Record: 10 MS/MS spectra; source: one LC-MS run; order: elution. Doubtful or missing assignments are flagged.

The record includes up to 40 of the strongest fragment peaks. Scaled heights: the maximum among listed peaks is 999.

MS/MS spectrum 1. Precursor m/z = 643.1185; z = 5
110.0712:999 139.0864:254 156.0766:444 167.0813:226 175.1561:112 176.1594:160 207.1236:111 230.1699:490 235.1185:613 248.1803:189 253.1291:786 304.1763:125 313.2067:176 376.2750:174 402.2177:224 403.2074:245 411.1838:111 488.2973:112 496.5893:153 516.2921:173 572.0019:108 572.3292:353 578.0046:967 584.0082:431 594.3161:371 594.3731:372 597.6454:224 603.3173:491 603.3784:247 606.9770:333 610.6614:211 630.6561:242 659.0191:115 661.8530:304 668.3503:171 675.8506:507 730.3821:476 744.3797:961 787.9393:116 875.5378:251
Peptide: unidentified
Observed mass: 3210.556 Da

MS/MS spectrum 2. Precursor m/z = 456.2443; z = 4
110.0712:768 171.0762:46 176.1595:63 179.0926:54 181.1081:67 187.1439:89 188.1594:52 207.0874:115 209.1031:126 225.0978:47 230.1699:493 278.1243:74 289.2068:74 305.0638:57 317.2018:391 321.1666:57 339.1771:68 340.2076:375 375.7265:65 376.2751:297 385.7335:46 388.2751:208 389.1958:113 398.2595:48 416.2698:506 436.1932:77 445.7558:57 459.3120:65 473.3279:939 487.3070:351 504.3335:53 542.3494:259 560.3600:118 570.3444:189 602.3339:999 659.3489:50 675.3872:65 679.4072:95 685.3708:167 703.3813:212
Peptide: (tmt)-SVADTLGTAHS(ph)PK(tmt)
Estimated confidence: confident, 99%
Not ruled out: none in contention
Mods: a TMT 6/10/11-plex tag on the N-terminus, phosphorylation on S11 and a TMT 6/10/11-plex tag on K13; Observed mass: 1820.948 Da; Peptide ends: one end was not made by the enzyme
Assignments:
y1	376.2751
y2	473.3279
y4(2+)	389.1958
b1	317.2018
b2	416.2698
b3	487.3070
b4	602.3339
b5	703.3813
y3-98	542.3494
y4-98	679.4072
y4-98(2+)	340.2076
y5-98(2+)	375.7265
b2-18	398.2595
b5-18	685.3708
a1	289.2068
a2	388.2751
a3	459.3120
a5	675.3872
int AH-28	181.1081
int AH	209.1031
int HS(ph)	305.0638
Imm-H	110.0712
intact tag	230.1699

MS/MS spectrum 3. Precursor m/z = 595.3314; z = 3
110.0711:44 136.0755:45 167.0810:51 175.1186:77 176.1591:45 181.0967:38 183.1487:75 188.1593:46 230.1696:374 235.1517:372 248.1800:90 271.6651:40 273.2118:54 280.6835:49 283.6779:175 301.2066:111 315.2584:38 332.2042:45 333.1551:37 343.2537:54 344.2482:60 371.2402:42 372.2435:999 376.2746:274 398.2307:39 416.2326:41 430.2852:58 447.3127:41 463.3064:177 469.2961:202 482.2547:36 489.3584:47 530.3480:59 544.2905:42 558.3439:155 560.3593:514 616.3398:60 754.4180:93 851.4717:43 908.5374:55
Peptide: (tmt)-AAPPPPSS(ph)PLPSK(tmt)
Estimated confidence: fairly confident, 85%
Not ruled out: (tmt)-AAPPPPS(ph)SPLPSK(tmt), doubtful, 15%
Mods: a TMT 6/10/11-plex tag on the N-terminus, phosphorylation on S8 and a TMT 6/10/11-plex tag on K13; Observed mass: 1782.972 Da; Peptide ends: one end was not made by the enzyme
Assignments (best match):
y1	376.2746
y2	463.3064
y3	560.3593
y3(2+)	280.6835
b1	301.2066
b2	372.2435
b3	469.2961
a1	273.2118
a2	344.2482
intact tag	230.1696

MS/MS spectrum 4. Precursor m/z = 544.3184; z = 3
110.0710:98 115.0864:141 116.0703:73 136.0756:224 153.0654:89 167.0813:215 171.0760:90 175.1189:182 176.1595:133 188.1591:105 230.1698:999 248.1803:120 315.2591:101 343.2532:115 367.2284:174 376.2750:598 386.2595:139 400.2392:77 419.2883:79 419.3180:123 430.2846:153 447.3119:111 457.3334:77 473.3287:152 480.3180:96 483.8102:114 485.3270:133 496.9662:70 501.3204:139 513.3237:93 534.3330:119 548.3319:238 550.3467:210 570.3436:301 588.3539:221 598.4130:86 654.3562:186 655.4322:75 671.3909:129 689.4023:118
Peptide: (tmt)-LSASTASELS(-h2o)PK(tmt)
Estimated confidence: leaning, 80%
Not ruled out: (tmt)-LSASTAS(-h2o)ELSPK(tmt), doubtful, 5%; something else, doubtful, 15%
Observed mass: 1629.933 Da
Assignments (best match):
y1	376.2750
y2	473.3287
y4	655.4322
b1	343.2532
b2	430.2846
b3	501.3204
b4	588.3539
b5	689.4023
b4-18	570.3436
b5-18	671.3909
a1	315.2591
intact tag	230.1698

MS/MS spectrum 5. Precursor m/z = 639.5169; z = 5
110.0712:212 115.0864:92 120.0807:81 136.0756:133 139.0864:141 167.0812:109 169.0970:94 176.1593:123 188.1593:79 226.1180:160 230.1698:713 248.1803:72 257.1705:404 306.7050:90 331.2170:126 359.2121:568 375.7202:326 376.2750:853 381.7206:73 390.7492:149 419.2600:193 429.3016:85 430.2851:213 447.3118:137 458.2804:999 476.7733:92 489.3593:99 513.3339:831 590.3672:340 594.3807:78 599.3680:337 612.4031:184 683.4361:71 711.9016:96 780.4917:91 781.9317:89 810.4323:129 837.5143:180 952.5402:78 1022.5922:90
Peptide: (tmt)-EVPWS(ph)PS(ph)AEK(tmt)ASPQEN(deam)GPAVHK(tmt)
Estimated confidence: fairly confident, 90%
Not ruled out: none in contention
Mods: a TMT 6/10/11-plex tag on the N-terminus, phosphorylation on S5, phosphorylation on S7, a TMT 6/10/11-plex tag on K10, deamidation on N16 and a TMT 6/10/11-plex tag on K22; Observed mass: 3192.548 Da
Assignments:
y1	376.2750
y2	513.3339
y2(2+)	257.1705
y3	612.4031
y3(2+)	306.7050
y4	683.4361
y5	780.4917
y5(2+)	390.7492
y6	837.5143
y6(2+)	419.2600
y7	952.5402
y7(2+)	476.7733
b1	359.2121
b2	458.2804
b5-98	810.4323
a1	331.2170
a2	430.2851
int PA	169.0970
int PQ	226.1180
int K(tmt)A	429.3016
Imm-H	110.0712
intact tag	230.1698

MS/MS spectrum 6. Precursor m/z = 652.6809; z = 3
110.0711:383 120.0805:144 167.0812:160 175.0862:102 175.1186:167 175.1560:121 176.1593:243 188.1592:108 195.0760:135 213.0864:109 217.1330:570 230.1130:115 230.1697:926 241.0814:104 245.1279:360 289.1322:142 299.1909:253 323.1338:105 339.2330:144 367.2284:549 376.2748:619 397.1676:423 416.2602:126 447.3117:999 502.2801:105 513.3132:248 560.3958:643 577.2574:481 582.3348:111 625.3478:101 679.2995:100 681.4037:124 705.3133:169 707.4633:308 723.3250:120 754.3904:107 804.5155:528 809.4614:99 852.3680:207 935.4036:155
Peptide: (tmt)-S(ph)PTQETQAPFIAK(tmt)
Estimated confidence: confident, 99%
Not ruled out: none in contention
Mods: a TMT 6/10/11-plex tag on the N-terminus, phosphorylation on S1 and a TMT 6/10/11-plex tag on K13; Observed mass: 1955.021 Da; Peptide ends: one end was not made by the enzyme
Assignments:
y1	376.2748
y2	447.3117
y3	560.3958
y4	707.4633
y5	804.5155
b1	397.1676
b4	723.3250
b5	852.3680
b3-18	577.2574
b4-98	625.3478
b4-18	705.3133
b5-98	754.3904
b6-18	935.4036
int PF-28	217.1330
int TQ	230.1130
int PF	245.1279
Imm-F	120.0805
intact tag	230.1697

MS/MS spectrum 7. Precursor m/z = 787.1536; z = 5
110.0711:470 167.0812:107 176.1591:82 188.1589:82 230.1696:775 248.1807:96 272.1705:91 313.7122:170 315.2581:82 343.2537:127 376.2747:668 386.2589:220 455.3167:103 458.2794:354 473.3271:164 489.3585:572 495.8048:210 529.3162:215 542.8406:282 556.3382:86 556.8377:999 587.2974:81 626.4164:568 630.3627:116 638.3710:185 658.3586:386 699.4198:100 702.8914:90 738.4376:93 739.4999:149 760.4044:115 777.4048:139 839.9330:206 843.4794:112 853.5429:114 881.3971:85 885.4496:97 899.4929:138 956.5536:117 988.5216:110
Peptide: (tmt)-LDAEPK(tmt)PC(cam)S(ph)DTNS(ph)DS(ph)PDEGLDHNIHIK(tmt)
Estimated confidence: tentative, 60%
Not ruled out: (tmt)-LDAEPK(tmt)PC(cam)S(ph)DT(ph)NSDS(ph)PDEGLDHNIHIK(tmt), doubtful, 25%; (tmt)-LDAEPK(tmt)PC(cam)S(ph)DT(ph)NS(ph)DSPDEGLDHNIHIK(tmt), doubtful, 10%
Observed mass: 3930.732 Da
Assignments (best match):
y1	376.2747
y2	489.3585
y3	626.4164
y3(2+)	313.7122
y4	739.4999
y5	853.5429
y6(2+)	495.8048
y9(2+)	638.3710
y10(2+)	702.8914
y11(2+)	760.4044
b1	343.2537
b2	458.2794
b3	529.3162
b4	658.3586
b6(2+)	556.8377
b10-98(2+)	777.4048
a1	315.2581
a4	630.3627
int PK(tmt)	455.3167
Imm-H	110.0711
intact tag	230.1696

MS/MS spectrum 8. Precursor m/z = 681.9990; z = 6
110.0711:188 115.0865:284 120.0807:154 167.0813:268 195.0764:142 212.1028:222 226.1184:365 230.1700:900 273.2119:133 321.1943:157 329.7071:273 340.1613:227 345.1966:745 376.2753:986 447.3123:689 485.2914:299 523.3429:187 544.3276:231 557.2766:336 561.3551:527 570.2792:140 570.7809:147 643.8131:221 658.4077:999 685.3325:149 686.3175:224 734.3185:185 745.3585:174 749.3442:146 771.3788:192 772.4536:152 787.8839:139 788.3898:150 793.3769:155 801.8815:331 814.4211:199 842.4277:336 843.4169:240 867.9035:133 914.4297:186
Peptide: (tmt)-DPDELDRS(ph)FTSQMLSSQPPPHGDLGAPQNPNAK(tmt) picked at isotope +2
Estimated confidence: leaning, 80%
Not ruled out: something else, doubtful, 20%
Observed mass: 4085.950 Da (M+2 peak)
Assignments:
y1	376.2753
y2	447.3123
y3	561.3551
y4	658.4077
y4(2+)	329.7071
y5	772.4536
b1	345.1966
b3	557.2766
b4	686.3175
b6	914.4297
y3-17	544.3276
y4-17(2+)	321.1943
y14-17(2+)	814.4211
b8-98(2+)	570.2792
b9-98(2+)	643.8131
b10-18(2+)	734.3185
b12-98(2+)	801.8815
int NP	212.1028
int QP	226.1184
int PQN	340.1613
Imm-H	110.0711
Imm-F	120.0807
intact tag	230.1700
b8-98(2+) isotope	570.7809

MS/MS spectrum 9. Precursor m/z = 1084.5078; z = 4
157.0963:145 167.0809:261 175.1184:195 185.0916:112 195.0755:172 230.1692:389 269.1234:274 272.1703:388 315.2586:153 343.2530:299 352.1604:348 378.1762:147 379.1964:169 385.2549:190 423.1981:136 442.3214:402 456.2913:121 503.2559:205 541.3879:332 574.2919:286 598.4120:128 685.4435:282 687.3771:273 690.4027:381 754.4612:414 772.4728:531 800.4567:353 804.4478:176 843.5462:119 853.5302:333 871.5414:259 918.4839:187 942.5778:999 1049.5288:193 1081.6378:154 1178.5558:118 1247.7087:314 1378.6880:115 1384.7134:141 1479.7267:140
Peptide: (tmt)-IVVGSSVAPGNTAPS(ph)PSSPTS(ph)PTSDATTSLEMNNPHAIPR picked at isotope +1
Estimated confidence: doubtful, 10%
Not ruled out: (tmt)-IVVGSSVAPGNTAPSPSS(ph)PTS(ph)PTSDATTSLEMNNPHAIPR picked at isotope +1, doubtful, 10%; (tmt)-IVVGSSVAPGNTAPS(ph)PSS(ph)PTSPTSDATTSLEMNNPHAIPR picked at isotope +1, doubtful, 10%; something else, leaning, 70%
Observed mass: 4334.002 Da (M+1 peak)
Assignments (best match):
y1	175.1184
y2	272.1703
y3	385.2549
y4	456.2913
y6	690.4027
y7	804.4478
y8	918.4839
y9	1049.5288
y12	1378.6880
y13	1479.7267
b1	343.2530
b2	442.3214
b3	541.3879
b4	598.4120
b5	685.4435
b6	772.4728
b7	871.5414
b8	942.5778
b6-18	754.4612
b7-18	853.5302
a1	315.2586
a7	843.5462
int VG	157.0963
int PS-18	167.0809
int PS	185.0916
int PGN	269.1234
intact tag	230.1692

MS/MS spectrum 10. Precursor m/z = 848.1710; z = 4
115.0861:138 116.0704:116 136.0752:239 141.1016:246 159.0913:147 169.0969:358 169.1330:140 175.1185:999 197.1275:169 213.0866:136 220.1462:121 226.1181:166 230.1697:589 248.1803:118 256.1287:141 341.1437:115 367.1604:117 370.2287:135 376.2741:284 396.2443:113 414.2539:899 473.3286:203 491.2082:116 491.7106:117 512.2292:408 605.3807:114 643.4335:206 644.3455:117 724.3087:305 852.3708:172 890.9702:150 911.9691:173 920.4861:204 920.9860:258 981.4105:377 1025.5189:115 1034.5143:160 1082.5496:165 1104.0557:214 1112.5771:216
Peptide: (tmt)-TT(ph)PDQELAPASEPVWERPWSVEEIRR picked at isotope +2
Estimated confidence: tentative, 55%
Not ruled out: something else, tentative, 45%
Observed mass: 3388.655 Da (M+2 peak)
Assignments:
y1	175.1185
b2	512.2292
b4	724.3087
b5	852.3708
b6	981.4105
b2-98	414.2539
int PAS	256.1287
int PDQ	341.1437
Imm-W	159.0913
intact tag	230.1697

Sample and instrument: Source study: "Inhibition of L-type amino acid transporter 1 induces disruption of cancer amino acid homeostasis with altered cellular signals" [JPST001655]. Sample: Homo sapiens. Experimental condition: material: biliary tract cancer cells; strain: KKU-213; time: 30 min; extract: Fe(III)-IMAC phosphopeptide enrichment. Protease: trypsin. Which instrument? Q Exactive.